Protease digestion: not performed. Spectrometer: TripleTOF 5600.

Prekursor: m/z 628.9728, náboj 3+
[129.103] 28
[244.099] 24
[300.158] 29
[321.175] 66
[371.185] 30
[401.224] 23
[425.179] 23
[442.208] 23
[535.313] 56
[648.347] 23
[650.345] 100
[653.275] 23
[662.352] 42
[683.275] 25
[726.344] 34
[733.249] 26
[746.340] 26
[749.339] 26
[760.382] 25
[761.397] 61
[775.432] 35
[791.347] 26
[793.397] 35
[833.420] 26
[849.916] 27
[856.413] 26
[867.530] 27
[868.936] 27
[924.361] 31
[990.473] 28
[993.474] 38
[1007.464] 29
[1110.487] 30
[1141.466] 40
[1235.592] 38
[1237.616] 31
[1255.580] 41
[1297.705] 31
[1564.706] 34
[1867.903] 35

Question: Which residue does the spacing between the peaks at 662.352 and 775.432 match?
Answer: The gap is 113.080, which matches leucine or isoleucine (L/I), residue mass 113.084.

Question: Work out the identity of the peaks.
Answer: 321.175 y3 +SSK, 535.313 y5 +TI, 650.345 y6 +D, 1007.464 y9 +DNQ, 1110.487 y10 +C, 849.916 y15++, 300.158 b3 +ADL, 662.352 b6 +AKY, 775.432 b7 +I, 993.474 b9 +CD, 1235.592 b11 +NQ, 1564.706 b14 +DTI, 129.103 y1-H2O, 760.382 y7-H2O, 749.339 y13-NH3++

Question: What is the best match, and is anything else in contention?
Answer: ADLAKYICDNQDTISSK [0.99]

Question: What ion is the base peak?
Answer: m/z: 650.345 | Ion: y6 | Description: the last 6 residues (DTISSK), charge 1+

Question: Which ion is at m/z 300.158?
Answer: m/z 300.158: b3, the first 3 residues (ADL), charge 1+.